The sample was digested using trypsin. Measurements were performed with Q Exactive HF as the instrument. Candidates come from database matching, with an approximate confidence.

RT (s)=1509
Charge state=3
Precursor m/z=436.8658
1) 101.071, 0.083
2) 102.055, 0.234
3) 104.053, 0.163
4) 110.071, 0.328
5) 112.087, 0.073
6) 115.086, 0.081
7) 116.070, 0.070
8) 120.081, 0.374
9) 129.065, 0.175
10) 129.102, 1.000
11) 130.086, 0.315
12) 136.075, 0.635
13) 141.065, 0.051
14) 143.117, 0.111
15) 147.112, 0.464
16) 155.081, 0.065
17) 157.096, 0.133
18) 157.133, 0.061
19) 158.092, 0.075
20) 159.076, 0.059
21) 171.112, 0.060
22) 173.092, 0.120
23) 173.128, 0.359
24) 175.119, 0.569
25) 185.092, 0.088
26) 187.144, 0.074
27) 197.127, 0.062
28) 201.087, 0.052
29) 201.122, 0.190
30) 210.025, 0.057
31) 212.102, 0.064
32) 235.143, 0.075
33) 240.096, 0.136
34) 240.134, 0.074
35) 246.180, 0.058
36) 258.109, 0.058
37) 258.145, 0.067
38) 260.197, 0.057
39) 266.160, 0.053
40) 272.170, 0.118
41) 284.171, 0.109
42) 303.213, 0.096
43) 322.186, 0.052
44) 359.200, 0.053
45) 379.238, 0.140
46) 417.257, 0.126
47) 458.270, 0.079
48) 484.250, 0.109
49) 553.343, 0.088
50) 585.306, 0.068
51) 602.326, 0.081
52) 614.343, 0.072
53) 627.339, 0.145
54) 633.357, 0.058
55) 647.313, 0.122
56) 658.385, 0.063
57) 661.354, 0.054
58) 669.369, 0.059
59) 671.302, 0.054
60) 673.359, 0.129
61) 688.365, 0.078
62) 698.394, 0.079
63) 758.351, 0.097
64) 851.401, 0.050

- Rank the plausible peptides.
  #1 EQAEGFYAEHK, 99%

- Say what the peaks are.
  147.112 y1 | 284.171 y2 | 484.250 y4 | 647.313 y5 | 851.401 y7 | 258.109 b2 | 129.102 y1-18 | 130.086 y1-17 | 266.160 y2-18 | 240.096 b2-18 | 102.055 a1 | 101.071 imm Q | 110.071 imm H | 120.081 imm F | 136.075 imm Y

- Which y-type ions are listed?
  y1, y2, y4, y5 and y7.